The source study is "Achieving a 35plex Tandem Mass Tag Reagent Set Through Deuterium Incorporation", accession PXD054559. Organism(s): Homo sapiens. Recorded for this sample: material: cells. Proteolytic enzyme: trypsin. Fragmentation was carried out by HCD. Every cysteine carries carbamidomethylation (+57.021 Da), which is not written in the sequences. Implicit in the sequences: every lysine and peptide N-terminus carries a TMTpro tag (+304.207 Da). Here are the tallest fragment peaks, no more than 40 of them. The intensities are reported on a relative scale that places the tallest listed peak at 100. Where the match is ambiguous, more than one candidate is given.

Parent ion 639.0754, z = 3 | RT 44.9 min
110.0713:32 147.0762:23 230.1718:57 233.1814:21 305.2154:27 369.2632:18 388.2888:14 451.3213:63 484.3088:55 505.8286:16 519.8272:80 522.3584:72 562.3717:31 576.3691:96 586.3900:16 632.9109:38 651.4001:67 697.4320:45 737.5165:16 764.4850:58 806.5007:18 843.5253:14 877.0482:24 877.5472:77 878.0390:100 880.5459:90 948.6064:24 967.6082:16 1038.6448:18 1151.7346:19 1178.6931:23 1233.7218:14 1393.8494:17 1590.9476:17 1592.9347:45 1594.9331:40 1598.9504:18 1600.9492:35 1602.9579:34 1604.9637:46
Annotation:
mz,ion
451.3213,y1
522.3584,y2
651.4001,y3
764.4850,y4
948.6064,y6
1178.6931,y8
737.5165,b1
369.2632,b1^2+
967.6082,b3
484.3088,b3^2+
1038.6448,b4
519.8272,b4^2+
1151.7346,b5
576.3691,b5^2+
632.9109,b6^2+
1393.8494,b7
697.4320,b7^2+
305.2154,cleaved tag
Match: KTEALLEAK, secure, 99%
Modified residues: only the fixed ones
Formula: C68[13C]21H154N14[15N]6O24
Calculated monoisotopic mass: 1914.1971 Da
Cleavages seen: 7 of 8
Neutral mass: 1914.204 Da